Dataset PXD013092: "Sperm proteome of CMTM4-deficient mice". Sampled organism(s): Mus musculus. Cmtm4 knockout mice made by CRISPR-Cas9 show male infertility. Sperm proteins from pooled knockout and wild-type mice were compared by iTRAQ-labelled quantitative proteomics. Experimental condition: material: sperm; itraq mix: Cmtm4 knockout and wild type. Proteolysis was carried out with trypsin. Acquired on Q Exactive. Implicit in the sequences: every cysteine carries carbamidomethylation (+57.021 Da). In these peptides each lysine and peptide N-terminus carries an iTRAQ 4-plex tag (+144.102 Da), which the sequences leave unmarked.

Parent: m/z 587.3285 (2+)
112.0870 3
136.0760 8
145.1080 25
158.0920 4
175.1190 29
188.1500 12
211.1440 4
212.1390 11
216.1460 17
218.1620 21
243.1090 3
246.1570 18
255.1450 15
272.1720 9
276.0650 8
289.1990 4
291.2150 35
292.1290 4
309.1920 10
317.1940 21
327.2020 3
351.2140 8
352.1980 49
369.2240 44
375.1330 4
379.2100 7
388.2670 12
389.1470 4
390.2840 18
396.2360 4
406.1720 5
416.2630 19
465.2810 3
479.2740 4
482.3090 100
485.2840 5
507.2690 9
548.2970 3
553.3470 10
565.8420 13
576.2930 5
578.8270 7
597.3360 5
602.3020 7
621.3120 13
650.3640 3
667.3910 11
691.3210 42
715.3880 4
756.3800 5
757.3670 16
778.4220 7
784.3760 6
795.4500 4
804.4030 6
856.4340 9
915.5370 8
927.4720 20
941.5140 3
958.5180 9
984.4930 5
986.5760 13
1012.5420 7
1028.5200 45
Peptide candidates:
1. AYQNYVK, probability 0.99
Chemical formula: C49[13C]6H84N12[15N]2O14 | Monoisotopic mass: 1172.6433 Da | Precursor error: -0.8 ppm | Share of listed intensity explained: 26% | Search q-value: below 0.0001 | Source protein: Neprilysin (Mme, Q61391) | Protein positions: 661-667 | Taxon: Mus musculus | Precursor neutral mass: 1172.642 Da | Residues whose order the peaks leave open: none
Explained peaks:
112.0870 3 ?
136.0760 8 Imm-Y
145.1080 25 cleaved tag
158.0920 4 ?
175.1190 29 ?
188.1500 12 a1
211.1440 4 ?
212.1390 11 ?
216.1460 17 b1
218.1620 21 ?
243.1090 3 ?
246.1570 18 ?
255.1450 15 ?
272.1720 9 ?
276.0650 8 ?
289.1990 4 ?
291.2150 35 y1
292.1290 4 ?
309.1920 10 ?
317.1940 21 ?
327.2020 3 ?
351.2140 8 a2
352.1980 49 ?
369.2240 44 ?
375.1330 4 ?
379.2100 7 b2
388.2670 12 ?
389.1470 4 ?
390.2840 18 y2
396.2360 4 ?
406.1720 5 internal YQN
416.2630 19 ?
465.2810 3 ?
479.2740 4 a3
482.3090 100 ?
485.2840 5 ?
507.2690 9 b3
548.2970 3 ?
553.3470 10 y3
565.8420 13 ?
576.2930 5 ?
578.8270 7 ?
597.3360 5 ?
602.3020 7 ?
621.3120 13 b4
650.3640 3 y4-NH3
667.3910 11 y4
691.3210 42 ?
715.3880 4 ?
756.3800 5 a5
757.3670 16 ?
778.4220 7 y5-NH3
784.3760 6 b5
795.4500 4 y5
804.4030 6 ?
856.4340 9 ?
915.5370 8 ?
927.4720 20 ?
941.5140 3 ?
958.5180 9 y6
984.4930 5 ?
986.5760 13 ?
1012.5420 7 ?
1028.5200 45 ?